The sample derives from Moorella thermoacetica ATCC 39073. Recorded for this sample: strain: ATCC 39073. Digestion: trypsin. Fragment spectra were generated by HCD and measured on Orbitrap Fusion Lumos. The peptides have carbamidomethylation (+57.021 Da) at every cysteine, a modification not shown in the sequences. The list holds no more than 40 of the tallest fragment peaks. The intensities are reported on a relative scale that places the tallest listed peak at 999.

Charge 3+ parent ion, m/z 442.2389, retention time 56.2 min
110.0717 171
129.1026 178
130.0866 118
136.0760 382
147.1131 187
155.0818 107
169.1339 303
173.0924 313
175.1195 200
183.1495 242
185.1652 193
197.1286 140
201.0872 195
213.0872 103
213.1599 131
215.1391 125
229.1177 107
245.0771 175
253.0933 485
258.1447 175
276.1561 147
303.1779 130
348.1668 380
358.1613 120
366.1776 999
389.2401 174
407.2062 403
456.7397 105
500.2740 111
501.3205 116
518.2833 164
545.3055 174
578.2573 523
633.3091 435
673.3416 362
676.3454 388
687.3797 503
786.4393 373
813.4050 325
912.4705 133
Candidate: AEVLVHMLEQR, 0.99
PTMs: none | Calculated monoisotopic mass: 1323.6969 Da | Error: -1.5 ppm | Matched intensity: 25% | Backbone bonds with an ion: 7 of 10 | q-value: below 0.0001
Annotation: 110.0717 (immonium H) | 173.0924 (a2) | 175.1195 (y1) | 201.0872 (b2) | 303.1779 (y2) | 407.2062 (y6 2+) | 456.7397 (y7 2+) | 545.3055 (y4) | 676.3454 (y5) | 813.4050 (y6) | 912.4705 (y7)